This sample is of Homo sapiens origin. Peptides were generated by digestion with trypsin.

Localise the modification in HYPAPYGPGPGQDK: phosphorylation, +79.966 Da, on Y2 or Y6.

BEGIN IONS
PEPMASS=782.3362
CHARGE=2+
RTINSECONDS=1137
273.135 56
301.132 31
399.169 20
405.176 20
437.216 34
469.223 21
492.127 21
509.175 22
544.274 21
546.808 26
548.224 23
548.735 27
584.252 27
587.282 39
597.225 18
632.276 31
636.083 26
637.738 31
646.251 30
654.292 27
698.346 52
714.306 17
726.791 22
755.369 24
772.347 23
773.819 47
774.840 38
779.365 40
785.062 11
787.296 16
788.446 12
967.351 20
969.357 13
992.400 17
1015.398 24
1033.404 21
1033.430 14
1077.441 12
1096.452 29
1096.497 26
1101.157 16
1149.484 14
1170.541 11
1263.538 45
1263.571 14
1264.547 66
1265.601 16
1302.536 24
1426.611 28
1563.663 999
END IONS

Y6 carries the modification: HYPAPY[Phospho]GPGPGQDK. The observation of b(2) at 301.132, y(12)^2+ at 632.276 and y(12) at 1263.538 is consistent with Y6 and inconsistent with Y2.

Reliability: 99%
Annotated peaks: 544.274 = y(5) | 698.346 = y(7) | 755.369 = y(8) | 548.224 = y(10)^2+ | 1263.538 = y(12) | 632.276 = y(12)^2+ | 1426.611 = y(13) | 301.132 = b(2) | 469.223 = b(4) | 1302.536 = b(12) | 1077.441 = y(10)-H2O | 1149.484 = y(11)-NH3 | 273.135 = a(2) | 773.819 = precursor-NH3^2+ | 1563.663 = precursor | 1264.547 = y(12) isotope